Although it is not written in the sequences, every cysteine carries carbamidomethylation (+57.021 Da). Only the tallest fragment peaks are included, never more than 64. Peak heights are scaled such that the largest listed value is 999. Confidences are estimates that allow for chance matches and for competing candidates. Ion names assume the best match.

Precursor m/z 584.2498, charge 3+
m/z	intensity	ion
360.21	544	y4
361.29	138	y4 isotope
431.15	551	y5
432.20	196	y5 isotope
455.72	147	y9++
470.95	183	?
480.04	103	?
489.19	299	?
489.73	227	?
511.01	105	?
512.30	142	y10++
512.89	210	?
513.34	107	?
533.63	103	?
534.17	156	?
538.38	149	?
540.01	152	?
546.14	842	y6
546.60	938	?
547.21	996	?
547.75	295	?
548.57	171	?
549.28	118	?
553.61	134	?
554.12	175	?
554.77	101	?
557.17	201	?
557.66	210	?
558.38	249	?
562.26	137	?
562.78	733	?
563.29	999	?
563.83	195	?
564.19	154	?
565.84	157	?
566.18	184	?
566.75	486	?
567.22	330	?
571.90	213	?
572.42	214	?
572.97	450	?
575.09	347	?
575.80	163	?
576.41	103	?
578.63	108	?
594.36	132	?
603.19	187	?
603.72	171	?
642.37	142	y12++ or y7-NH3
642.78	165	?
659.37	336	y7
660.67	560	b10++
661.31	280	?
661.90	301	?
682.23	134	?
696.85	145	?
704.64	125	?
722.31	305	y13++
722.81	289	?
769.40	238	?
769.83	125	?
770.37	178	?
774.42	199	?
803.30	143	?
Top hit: M[+15.9949]CCLFINDLDAGAGR with a sodium ion in place of a proton (+21.982 Da); the site is not settled (prob. 0.90)
Neutral mass: 1749.728 Da

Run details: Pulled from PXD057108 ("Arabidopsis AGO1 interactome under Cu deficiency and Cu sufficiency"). Biological source: Arabidopsis thaliana. Recorded for this sample: strain: Col-0; material: seedlings; time: 12 days growth; extract: Strep-Tactin affinity purification of TST-AGO1 complexes. The peptides come from proteins digested with trypsin. Recorded with CID fragmentation (instrument: Orbitrap Fusion). Fragments were measured at unit resolution, so match them within 0.5 m/z.